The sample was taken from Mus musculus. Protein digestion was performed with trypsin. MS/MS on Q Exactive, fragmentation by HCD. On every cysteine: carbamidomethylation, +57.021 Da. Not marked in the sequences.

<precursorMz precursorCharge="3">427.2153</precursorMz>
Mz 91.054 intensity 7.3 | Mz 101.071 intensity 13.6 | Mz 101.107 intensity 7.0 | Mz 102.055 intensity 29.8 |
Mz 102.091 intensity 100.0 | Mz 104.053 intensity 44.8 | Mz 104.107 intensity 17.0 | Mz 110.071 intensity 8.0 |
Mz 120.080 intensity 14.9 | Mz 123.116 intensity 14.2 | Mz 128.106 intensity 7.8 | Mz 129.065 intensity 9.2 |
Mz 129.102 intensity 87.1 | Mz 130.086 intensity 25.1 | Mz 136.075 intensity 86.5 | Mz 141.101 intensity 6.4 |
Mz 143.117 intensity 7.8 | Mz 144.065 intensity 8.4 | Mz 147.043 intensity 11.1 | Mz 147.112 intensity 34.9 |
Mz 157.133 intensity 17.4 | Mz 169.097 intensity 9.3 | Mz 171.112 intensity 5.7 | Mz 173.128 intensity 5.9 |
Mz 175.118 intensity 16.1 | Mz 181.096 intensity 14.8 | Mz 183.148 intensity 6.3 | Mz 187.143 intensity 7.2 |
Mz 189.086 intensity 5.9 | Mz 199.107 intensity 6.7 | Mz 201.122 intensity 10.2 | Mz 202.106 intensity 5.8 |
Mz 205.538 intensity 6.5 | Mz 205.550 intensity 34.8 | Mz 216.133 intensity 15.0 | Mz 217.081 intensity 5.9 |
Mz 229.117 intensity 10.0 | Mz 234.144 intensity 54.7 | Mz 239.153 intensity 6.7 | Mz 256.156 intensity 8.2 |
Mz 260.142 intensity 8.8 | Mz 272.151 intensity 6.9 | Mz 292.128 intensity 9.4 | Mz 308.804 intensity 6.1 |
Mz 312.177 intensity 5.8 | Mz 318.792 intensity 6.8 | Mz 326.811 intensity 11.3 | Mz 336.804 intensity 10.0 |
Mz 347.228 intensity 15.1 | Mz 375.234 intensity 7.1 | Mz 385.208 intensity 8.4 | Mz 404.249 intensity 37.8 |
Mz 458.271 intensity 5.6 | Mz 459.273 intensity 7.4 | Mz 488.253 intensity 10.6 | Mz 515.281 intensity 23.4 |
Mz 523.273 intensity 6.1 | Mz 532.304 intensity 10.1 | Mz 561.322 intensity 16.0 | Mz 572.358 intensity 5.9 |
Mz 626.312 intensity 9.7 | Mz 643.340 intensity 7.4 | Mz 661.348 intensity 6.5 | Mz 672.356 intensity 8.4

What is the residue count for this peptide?
It contains 11 residues.

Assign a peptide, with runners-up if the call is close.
{"MKVEMEQGLSK": "99%"}

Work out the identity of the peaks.
m/z 129.102: y1-18
m/z 234.144: y2
m/z 104.053: M immonium
m/z 404.249: y4
m/z 147.112: y1
m/z 102.055: E immonium
m/z 130.086: y1-17
m/z 515.281: y5-17
m/z 347.228: y3
m/z 216.133: y2-18
m/z 101.071: Q immonium
m/z 488.253: b4
m/z 532.304: y5
m/z 260.142: b2
m/z 643.340: y6-18
m/z 101.107: K immonium
m/z 661.348: y6

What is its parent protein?
Hexokinase-2 (Hk2, O08528), residues 491 to 501.